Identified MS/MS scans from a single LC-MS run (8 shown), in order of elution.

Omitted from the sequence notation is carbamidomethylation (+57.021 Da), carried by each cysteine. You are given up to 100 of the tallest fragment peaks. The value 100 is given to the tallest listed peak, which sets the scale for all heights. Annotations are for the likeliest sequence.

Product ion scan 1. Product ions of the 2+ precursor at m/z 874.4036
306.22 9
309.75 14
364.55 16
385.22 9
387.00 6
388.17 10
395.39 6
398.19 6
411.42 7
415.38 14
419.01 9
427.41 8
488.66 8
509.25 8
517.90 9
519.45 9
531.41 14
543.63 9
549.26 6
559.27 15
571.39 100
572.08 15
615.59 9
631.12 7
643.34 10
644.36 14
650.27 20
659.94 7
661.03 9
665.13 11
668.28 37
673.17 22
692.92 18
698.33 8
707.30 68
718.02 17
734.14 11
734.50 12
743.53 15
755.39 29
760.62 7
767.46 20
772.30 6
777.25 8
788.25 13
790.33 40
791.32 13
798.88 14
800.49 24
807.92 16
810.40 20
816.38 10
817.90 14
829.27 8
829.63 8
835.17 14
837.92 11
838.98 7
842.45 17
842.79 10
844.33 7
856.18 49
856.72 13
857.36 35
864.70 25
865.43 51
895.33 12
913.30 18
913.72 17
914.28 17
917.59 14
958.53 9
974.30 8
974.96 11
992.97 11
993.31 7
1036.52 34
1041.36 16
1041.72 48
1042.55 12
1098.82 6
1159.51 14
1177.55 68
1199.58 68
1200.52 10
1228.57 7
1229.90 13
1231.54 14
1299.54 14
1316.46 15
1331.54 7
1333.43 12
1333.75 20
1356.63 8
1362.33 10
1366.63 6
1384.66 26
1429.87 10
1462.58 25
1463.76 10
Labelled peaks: 549.26: y5, 650.27: y6 +T, 707.30: y7 +G, 835.17: y8 +Q, 993.31: y10 +SA, 1177.55: y12 +PS, 1333.75: y13 +R, 1462.58: y14 +E, 415.38: b4, 571.39: b5 +R, 668.28: b6 +P, 755.39: b7 +S, 842.45: b8 +S, 913.30: b9 +A, 1041.72: b10 +Q, 1199.58: b12 +GT, 1384.66: b14 +GQ, 1159.51: y12-H2O, 398.19: b4-NH3, 1366.63: b14-H2O, 1228.57: a13, 865.43: precursor-H2O++, 1042.55: b10 13C, 1200.52: b12 13C, 1463.76: y14 13C
Best hit: ATIERPSSAQGTGQTED (99%)

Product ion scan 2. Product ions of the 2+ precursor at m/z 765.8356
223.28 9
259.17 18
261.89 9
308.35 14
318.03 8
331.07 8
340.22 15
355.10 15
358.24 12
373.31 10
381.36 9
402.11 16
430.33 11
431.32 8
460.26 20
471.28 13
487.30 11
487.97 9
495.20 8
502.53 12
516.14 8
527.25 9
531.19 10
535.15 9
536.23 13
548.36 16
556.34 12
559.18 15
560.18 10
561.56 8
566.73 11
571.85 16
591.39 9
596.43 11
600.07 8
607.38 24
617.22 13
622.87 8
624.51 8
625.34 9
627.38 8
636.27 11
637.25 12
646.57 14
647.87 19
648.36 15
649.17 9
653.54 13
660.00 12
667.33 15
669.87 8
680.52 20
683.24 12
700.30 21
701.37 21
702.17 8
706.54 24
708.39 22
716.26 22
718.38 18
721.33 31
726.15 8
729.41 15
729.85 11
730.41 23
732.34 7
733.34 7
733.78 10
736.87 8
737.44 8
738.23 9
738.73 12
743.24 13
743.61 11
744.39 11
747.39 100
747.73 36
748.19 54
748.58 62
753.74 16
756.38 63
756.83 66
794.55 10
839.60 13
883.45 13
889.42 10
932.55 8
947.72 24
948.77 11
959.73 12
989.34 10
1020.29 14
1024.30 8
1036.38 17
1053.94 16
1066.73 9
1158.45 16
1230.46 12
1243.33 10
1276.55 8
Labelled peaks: 373.31: y3 +PEK, 460.26: y4 +S, 607.38: y5 +M[+15.9949], 883.45: y7 +LY, 648.36: b8, 1158.45: b12, 259.17: y2-NH3, 358.24: b5-H2O, 516.14: b7-H2O, 733.34: a9, 756.83: precursor-H2O++
Best hit: SGGSSGTNLYM[+15.9949]SPEK (90%)

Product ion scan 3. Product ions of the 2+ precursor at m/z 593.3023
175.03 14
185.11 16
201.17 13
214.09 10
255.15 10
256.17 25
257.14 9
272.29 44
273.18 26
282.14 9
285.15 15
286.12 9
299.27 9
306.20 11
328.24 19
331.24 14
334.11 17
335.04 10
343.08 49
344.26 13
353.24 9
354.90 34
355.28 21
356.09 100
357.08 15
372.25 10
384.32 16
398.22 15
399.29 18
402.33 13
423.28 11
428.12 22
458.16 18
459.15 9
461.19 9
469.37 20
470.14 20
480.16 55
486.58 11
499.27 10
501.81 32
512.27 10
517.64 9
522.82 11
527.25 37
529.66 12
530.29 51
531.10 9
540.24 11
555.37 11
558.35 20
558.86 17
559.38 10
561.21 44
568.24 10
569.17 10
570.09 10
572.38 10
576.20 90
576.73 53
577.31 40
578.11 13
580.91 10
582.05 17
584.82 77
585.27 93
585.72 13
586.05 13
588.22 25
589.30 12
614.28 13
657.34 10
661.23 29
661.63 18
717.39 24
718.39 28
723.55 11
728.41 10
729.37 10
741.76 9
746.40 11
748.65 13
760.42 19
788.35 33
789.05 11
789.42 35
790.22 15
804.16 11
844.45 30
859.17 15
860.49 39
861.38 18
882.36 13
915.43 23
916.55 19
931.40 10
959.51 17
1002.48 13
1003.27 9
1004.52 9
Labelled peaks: 175.03: y1 +R, 272.29: y2 +P, 343.08: y3 +A, 458.16: y4 +D, 717.39: y6 +CV, 788.35: y7 +A, 185.11: b2 +LA, 256.17: b3 +A, 398.22: b5 +AA, 469.37: b6 +A, 728.41: b8 +CV, 255.15: y2-NH3, 540.24: y5-NH3, 585.27: precursor-NH3++
Best hit: LAAAAACVDAPR (90%)

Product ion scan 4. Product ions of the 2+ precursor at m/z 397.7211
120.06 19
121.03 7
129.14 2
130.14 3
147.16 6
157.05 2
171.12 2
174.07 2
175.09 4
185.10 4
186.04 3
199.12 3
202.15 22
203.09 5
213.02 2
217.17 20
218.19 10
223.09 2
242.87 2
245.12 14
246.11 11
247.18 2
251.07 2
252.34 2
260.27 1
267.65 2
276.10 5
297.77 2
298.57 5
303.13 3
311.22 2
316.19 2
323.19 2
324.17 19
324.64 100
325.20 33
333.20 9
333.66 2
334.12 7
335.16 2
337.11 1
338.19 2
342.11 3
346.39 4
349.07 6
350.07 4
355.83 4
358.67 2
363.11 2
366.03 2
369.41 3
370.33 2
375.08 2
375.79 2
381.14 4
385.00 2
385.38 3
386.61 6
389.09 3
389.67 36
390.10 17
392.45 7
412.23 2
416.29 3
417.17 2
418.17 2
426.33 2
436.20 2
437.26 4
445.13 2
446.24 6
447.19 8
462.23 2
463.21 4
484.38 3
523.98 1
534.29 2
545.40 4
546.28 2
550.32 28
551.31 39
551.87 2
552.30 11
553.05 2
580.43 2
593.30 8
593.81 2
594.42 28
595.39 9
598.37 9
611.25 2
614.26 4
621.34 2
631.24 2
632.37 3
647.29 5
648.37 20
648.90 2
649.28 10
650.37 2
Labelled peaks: 147.16: y1 +K, 333.20: y3 +SV, 446.24: y4 +I, 593.30: y5 +F, 202.15: b2 +SN, 349.07: b3 +F, 462.23: b4 +I, 648.37: b6 +SV, 185.10: b2-NH3, 389.67: precursor-NH3++, 120.06: immonium F
Best hit: SNFISVK (90%)

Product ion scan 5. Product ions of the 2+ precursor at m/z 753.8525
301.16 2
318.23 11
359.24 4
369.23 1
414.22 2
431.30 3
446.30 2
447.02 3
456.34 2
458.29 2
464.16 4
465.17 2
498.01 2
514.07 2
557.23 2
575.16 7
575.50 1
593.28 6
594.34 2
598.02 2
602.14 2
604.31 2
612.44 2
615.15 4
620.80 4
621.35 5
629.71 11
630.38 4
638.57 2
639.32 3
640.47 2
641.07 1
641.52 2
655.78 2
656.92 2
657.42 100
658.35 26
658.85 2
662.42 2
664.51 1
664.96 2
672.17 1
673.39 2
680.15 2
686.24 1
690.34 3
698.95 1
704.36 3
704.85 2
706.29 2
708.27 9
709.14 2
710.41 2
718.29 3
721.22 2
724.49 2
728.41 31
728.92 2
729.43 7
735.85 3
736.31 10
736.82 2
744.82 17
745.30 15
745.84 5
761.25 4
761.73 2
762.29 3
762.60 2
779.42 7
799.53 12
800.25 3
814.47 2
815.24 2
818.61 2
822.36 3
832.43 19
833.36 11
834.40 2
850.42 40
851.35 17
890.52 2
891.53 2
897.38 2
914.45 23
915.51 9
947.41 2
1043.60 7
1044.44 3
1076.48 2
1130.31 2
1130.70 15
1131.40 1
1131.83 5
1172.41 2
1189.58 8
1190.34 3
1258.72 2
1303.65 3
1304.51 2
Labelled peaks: 318.23: y3 +NGK, 431.30: y4 +I, 657.42: y6 +PE, 728.41: y7 +A, 799.53: y8 +A, 914.45: y9 +D, 1043.60: y10 +E, 1130.70: y11 +S, 629.71: y12++ +Q, 464.16: b4, 593.28: b5 +E, 708.27: b6 +D, 779.42: b7 +A, 850.42: b8 +A, 947.41: b9 +P, 1189.58: b11 +EI, 1303.65: b12 +N, 639.32: y6-H2O, 359.24: b3-H2O, 690.34: b6-H2O, 832.43: b8-H2O, 744.82: precursor-H2O++, 594.34: b5 13C, 658.35: y6 13C, 709.14: b6 13C, 851.35: b8 13C, 915.51: y9 13C, 1044.44: y10 13C, 1304.51: b12 13C
Best hit: FTQSEDAAPEINGK (99%)

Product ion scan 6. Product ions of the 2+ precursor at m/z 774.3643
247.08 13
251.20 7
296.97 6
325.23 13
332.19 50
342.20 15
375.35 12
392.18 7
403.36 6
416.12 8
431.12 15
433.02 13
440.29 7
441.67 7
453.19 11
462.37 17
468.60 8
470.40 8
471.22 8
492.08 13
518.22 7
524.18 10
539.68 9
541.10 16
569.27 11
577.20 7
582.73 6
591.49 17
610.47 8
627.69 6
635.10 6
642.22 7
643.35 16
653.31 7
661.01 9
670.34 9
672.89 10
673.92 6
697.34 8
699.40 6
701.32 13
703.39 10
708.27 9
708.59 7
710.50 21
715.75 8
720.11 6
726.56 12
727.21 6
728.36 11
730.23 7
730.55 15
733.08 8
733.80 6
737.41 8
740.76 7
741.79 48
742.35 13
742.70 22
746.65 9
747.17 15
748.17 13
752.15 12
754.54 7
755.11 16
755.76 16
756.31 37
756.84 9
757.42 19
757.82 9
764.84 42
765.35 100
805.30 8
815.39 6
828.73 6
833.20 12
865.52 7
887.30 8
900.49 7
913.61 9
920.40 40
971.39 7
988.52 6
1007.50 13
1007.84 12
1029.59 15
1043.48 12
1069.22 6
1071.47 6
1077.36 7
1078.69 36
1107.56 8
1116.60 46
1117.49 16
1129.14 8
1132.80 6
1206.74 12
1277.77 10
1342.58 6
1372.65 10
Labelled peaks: 375.35: y3 +AER, 462.37: y4 +S, 591.49: y5 +E, 833.20: y7 +EL, 920.40: y8 +S, 1007.50: y9 +S, 1078.69: y10 +A, 1206.74: y11 +Q, 1277.77: y12 +A, 710.50: y14++ +AA, 342.20: b4, 470.40: b5 +Q, 541.10: b6 +A, 815.39: y7-H2O, 325.23: b4-NH3, 453.19: b5-NH3, 524.18: b6-NH3, 610.47: b7-H2O, 697.34: b8-H2O, 765.35: precursor-H2O++
Best hit: QAAAQASSELESAER (99%)

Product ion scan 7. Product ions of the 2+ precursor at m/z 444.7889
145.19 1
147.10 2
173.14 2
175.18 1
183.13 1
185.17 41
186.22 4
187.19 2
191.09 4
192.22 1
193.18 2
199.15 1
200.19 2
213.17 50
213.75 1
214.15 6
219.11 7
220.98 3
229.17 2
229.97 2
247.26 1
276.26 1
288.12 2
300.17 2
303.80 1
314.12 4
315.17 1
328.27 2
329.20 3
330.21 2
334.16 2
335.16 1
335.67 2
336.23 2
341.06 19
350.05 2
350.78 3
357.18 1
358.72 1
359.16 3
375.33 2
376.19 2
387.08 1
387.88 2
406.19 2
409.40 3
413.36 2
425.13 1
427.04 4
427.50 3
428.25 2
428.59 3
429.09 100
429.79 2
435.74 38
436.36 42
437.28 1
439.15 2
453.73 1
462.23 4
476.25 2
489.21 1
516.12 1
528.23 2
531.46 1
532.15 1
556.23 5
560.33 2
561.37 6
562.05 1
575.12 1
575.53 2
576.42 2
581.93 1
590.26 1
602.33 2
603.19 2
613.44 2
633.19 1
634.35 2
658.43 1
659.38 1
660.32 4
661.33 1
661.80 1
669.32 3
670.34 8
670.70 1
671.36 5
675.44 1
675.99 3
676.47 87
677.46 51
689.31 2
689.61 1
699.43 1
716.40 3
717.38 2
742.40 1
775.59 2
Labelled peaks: 462.23: y4, 676.47: y6 +TI, 213.17: b2 +LV, 314.12: b3 +T, 185.17: a2, 435.74: precursor-H2O++
Best hit: LVTITLTK (95%)

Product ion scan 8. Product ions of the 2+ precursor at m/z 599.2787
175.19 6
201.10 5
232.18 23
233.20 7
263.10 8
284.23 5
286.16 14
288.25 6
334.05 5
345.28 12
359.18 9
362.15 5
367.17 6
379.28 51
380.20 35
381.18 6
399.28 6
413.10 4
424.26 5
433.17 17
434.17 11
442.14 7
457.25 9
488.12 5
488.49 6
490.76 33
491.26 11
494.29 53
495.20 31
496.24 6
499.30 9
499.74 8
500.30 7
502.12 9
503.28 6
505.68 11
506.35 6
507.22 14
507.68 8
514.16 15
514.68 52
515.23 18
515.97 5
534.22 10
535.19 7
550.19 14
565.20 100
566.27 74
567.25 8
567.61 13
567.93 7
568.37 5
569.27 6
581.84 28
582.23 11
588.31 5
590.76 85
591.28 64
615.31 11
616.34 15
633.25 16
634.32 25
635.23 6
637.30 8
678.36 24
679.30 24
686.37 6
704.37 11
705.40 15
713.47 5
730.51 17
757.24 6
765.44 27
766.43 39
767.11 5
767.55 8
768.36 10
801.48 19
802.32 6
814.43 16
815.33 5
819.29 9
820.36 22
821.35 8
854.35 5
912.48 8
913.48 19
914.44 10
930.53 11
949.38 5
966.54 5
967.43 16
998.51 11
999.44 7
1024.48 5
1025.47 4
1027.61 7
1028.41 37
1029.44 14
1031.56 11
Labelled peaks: 175.19: y1 +R, 232.18: y2 +G, 379.28: y3 +F, 494.29: y4 +D, 565.20: y5 +A, 678.36: y6 +L, 765.44: y7 +S, 912.48: y8 +M[+15.9949], 1027.61: y9 +D, 514.68: y9++, 286.16: b3 +VAD, 433.17: b4 +M[+15.9949], 633.25: b6 +SL, 704.37: b7 +A, 819.29: b8 +D, 966.54: b9 +F, 362.15: y3-NH3, 615.31: b6-H2O, 686.37: b7-H2O, 590.76: precursor-H2O++
Best hit: VADM[+15.9949]SLADFGR (99%)

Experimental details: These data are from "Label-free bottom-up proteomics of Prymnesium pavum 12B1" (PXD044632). Biological source: Prymnesium parvum. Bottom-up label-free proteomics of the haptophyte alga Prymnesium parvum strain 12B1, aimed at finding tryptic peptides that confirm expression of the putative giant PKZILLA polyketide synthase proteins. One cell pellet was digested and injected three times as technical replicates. Sample conditions: strain: 12B1; material: lyophilized cell pellet; extract: tryptic peptides (urea/SDS lysate). Peptides were generated by digestion with trypsin. These are CID spectra acquired on Orbitrap Fusion. Expect fragment mass errors of up to 0.5 m/z.